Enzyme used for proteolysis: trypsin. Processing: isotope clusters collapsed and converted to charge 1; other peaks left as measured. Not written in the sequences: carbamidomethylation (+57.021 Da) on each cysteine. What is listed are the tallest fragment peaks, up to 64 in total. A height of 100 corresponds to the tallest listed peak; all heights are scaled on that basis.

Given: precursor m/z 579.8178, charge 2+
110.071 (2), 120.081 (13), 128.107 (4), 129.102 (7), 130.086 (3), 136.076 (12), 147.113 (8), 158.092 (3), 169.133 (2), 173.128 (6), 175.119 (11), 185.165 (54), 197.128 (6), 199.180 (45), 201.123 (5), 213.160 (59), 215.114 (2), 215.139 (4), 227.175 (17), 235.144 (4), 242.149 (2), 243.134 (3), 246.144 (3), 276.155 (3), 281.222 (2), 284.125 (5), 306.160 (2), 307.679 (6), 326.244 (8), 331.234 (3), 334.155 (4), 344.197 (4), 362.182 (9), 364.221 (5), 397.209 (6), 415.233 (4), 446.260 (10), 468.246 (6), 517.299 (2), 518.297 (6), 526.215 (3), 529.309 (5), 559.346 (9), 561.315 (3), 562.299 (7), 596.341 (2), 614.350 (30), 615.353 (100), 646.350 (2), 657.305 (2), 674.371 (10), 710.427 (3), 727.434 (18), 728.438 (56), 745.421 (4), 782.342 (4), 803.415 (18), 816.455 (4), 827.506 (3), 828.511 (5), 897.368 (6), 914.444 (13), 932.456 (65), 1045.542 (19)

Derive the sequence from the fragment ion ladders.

Precursor m/z = 579.8178, charge = 2+, neutral mass = 1157.621 Da.

y ladder from the C-terminus, baseline water + proton = 19.018:
y1 147.113: +128.095 = K
y2 276.155: +129.042 = E
y4 446.260: +170.105 = possibly A + V, or G + L/I
y5 559.346: +113.086 = L/I
y6 674.371: +115.025 = D
y7 803.415: +129.044 = E
y8 932.456: +129.041 = E
y9 1045.542: +113.086 = L/I
MH+ minus the last y ion: 113.09 = L/I

So far the sequence reads LLEEDL(170.105 Da)EK, with masses in place of the unread parts. Mass does not tell L from I, so L stands for either.

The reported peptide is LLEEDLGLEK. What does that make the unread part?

GL weighs 170.106, for the gap of 170.105.
Calculated mass 1157.618 Da; observed 1157.621 Da.

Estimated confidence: secure
Assigned peaks: 147.113 y1; 276.155 y2; 446.260 y4; 559.346 y5; 674.371 y6; 803.415 y7; 932.456 y8; 1045.542 y9; 227.175 b2; 129.102 y1-H2O; 130.086 y1-NH3; 914.444 y8-H2O; 199.180 a2